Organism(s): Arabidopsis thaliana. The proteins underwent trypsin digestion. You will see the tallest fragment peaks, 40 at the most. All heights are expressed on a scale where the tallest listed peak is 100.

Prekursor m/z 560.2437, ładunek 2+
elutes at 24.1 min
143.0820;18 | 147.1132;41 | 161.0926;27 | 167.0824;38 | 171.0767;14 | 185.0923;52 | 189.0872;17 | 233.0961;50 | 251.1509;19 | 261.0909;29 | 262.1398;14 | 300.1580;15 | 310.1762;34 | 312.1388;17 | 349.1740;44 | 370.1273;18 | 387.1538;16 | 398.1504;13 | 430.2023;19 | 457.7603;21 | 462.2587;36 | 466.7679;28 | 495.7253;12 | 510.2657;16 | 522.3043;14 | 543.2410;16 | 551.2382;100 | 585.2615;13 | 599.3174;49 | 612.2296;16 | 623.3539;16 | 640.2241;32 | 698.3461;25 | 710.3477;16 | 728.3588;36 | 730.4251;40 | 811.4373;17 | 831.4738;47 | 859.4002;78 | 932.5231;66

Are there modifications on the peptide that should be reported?
No modification to report.

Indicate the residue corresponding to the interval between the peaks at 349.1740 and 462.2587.
A residue mass of 113.0841, that of leucine or isoleucine (L/I), matches the observed gap of 113.0847.

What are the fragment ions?
147.1132 y1, 262.1398 y2, 349.1740 y3, 462.2587 y4, 599.3174 y5, 300.1580 y5²⁺, 728.3588 y6, 859.4002 y7, 430.2023 y7²⁺, 495.7253 y8²⁺, 261.0909 b2, 710.3477 y6-H2O, 640.2241 b5-H2O, 233.0961 a2, 551.2382 parent-H2O²⁺, 251.1509 internal HL, 398.1504 internal MEH

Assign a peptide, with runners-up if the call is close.
EMMEHLSDK
Assignment confidence: 99%
Not ruled out: -
Further peaks fit a co-eluting peptide: STTTGHLIYK/2 at m/z 560.80, with 189.0872 b2, 310.1762 y2, 585.2615 b6, 698.3461 b7, 730.4251 y6, 811.4373 b8, 831.4738 y7, 932.5231 y8